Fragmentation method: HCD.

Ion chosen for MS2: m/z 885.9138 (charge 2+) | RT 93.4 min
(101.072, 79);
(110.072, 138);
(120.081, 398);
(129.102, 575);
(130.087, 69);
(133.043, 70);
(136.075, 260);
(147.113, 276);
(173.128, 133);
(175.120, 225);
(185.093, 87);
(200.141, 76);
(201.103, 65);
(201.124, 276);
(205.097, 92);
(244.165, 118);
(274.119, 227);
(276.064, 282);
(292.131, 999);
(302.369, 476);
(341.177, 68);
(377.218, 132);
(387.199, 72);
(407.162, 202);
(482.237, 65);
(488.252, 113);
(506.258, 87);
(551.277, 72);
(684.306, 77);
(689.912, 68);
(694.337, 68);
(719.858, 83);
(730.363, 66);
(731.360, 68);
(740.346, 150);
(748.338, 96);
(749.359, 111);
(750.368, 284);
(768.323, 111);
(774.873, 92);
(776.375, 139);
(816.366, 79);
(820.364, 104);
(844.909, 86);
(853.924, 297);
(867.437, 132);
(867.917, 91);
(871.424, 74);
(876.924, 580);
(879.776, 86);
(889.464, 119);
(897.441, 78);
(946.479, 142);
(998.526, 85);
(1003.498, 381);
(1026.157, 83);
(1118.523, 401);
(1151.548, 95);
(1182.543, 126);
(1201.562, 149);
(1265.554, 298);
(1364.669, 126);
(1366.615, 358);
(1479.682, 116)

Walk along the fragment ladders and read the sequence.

Neutral mass 1769.813 Da (precursor m/z 885.9138, 2+).

y series, reading in from the C-terminus, initial value water plus a proton (19.018):
y(n) 407.162: +388.144 = a stretch of undetermined residues
y(n) 776.375: +369.213 = a stretch of undetermined residues
y(n) 889.464: +113.089 = L/I
y(n) 946.479: +57.015 = G
y(n) 1003.498: +57.019 = G
y(n) 1118.523: +115.025 = D
y(n) 1265.554: +147.031 = M(+15.99)
y(n) 1366.615: +101.061 = T
From the end of the y ladder to the whole peptide (MH+): 404.21 = a stretch of undetermined residues

b series, reading in from the N-terminus, initial value a proton (1.007):
b2 205.097: +204.090 = perhaps F + G (order unknown)
b3 292.131: +87.034 = S
b5 506.258: +214.127 = perhaps L/I + T (order unknown)
b7 768.323: +262.065 = perhaps D + M(+15.99), or M + M (order unknown)
b(n) 1151.548: +383.225 = a stretch of undetermined residues
b(n) 1364.669: +213.121 = perhaps G + R, or N + V (order unknown)
b(n) 1479.682: +115.013 = D
Taking water and the last b ion from MH+ leaves 273.13 = perhaps C(+57.02) + L/I, or S + W (order unknown)

Joining the ladders at b 292.131 and y 1366.615: 113.08 = L/I
Joining the ladders at b 1151.548 and y 776.375: 156.10 = R

Putting the steps together: <gap 204.090>SLTM(ox)DGGLR<gap 213.121>D<gap 273.13>. This is not a full sequence. Any L could be I.

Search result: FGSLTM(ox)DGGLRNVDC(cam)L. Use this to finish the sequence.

- FG: calculated 204.090, observed 204.090
- NV: calculated 213.111, observed 213.121
- C(cam)L: calculated 273.115, observed 273.13
Its calculated mass is 1769.808 Da, and the precursor gives 1769.813.

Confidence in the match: confident, 99%
Marked peaks:
  120.081 Imm-F
  133.043 Imm-C(cam)
  173.128 SL-CO internal
  201.124 SL internal
  205.097 b2
  274.119 b3-H2O
  276.064 DC(cam) internal
  292.131 b3
  387.199 b4-H2O
  407.162 y3
  488.252 b5-H2O
  506.258 b5
  740.346 b14++
  768.323 b7
  774.873 y14-H2O++
  776.375 y6
  820.364 b15++
  889.464 y7
  946.479 y8
  1003.498 y9
  1118.523 y10
  1151.548 b11
  1201.562 y11-CH4SO
  1265.554 y11
  1364.669 b13
  1366.615 y12
  1479.682 b14